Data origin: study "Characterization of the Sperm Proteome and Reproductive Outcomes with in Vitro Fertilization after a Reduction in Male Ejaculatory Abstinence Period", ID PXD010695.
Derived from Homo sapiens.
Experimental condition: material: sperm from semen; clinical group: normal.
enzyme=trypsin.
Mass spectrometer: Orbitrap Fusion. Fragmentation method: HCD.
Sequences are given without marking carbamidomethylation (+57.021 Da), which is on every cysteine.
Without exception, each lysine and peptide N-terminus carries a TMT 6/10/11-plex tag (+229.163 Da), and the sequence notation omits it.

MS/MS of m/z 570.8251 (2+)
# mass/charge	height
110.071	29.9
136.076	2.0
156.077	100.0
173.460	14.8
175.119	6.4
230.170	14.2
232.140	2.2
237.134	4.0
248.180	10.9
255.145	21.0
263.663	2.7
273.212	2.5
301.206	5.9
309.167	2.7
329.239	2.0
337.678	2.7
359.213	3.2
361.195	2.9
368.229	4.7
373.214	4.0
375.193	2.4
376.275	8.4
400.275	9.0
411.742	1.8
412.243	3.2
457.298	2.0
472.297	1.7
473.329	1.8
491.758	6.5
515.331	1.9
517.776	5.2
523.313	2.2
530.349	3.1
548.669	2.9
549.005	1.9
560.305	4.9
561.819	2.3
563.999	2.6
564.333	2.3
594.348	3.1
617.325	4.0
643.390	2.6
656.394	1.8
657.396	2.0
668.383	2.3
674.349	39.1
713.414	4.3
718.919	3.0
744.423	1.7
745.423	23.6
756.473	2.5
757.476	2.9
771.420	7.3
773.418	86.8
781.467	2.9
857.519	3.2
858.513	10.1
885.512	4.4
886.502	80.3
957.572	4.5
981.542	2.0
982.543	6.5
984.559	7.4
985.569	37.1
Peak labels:
| m/z | ion |
|---|---|
| 156.077 | y_1 +H |
| 255.145 | y_2 +V |
| 368.229 | y_3 +L |
| 301.206 | b_1 +A |
| 400.275 | b_2 +V |
| 560.305 | b_3 +C |
| 617.325 | b_4 +G |
| 674.349 | b_5 +G |
| 773.418 | b_6 +V |
| 886.502 | b_7 +L |
| 985.569 | b_8 +V |
| 237.134 | y_2-18 |
| 273.212 | a_1 |
| 745.423 | a_6 |
| 957.572 | a_8 |
| 561.819 | p-18^2 |
| 110.071 | immonium H |
| 230.170 | intact tag |
Top candidate: AVCGGVLVH
Estimated confidence: 0.99
Mods: only the fixed ones; Calculated mass: 1139.6324 Da; Matched intensity: 73%; Backbone bonds with an ion: 8 of 8; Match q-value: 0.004; Measured neutral mass: 1139.636 Da; Order taken from the database: none